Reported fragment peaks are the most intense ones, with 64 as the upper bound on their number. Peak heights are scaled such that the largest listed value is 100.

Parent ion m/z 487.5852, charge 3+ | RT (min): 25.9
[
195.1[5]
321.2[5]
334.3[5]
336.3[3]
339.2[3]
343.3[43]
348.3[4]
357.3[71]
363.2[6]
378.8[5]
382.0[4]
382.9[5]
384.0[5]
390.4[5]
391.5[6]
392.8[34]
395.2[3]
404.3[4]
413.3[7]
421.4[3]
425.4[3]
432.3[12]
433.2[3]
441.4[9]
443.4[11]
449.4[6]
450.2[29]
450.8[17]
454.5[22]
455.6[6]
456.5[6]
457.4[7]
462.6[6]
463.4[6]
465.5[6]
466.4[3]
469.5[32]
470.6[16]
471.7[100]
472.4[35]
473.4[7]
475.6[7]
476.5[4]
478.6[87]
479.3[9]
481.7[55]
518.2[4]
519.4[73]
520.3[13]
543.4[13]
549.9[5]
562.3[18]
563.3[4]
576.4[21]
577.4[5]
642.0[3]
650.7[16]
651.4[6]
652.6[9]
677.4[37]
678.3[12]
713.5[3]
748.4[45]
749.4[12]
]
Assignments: y3 +STR at 363.2 | y5 +AQ at 562.3 | y6 +D at 677.4 | y6^2 at 339.2 | y7 +A at 748.4 | y8^2 +H at 443.4 | y9^2 +G at 471.7 | b1 +(tmtpro)-V at 404.3 | b2 +D at 519.4 | b3 +G at 576.4 | b4 +H at 713.5 | b4^2 at 357.3 | b5^2 +A at 392.8 | b6^2 +D at 450.2 | b8^2 +AQ at 549.9 | b6-H2O^2 at 441.4 | precursor-H2O^3 at 481.7 | b2 isotope at 520.3 | y5 isotope at 563.3 | b3 isotope at 577.4 | y6 isotope at 678.3 | y7 isotope at 749.4
Ranked matches:
1) (tmtpro)-VDGHADAQSTR [confident]
Elemental formula: C53[13C]7H98N18[15N]2O22; Calculated mass: 1459.7340 Da; Error: -0.2 ppm; Share of listed intensity explained: 55%; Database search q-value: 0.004; Species: Drosophila melanogaster; Stretches of unproven order: A7-Q8, S9-R11

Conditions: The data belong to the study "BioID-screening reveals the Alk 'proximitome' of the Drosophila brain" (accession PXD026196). The specimen is from Drosophila melanogaster. Experimental condition: material: larval brain; extract: streptavidin pull-down of biotinylated proteins. Digestion protease: trypsin. Run on Orbitrap Fusion Lumos, fragmented with CID. Fragments were measured at unit resolution, so match them within 0.5 m/z.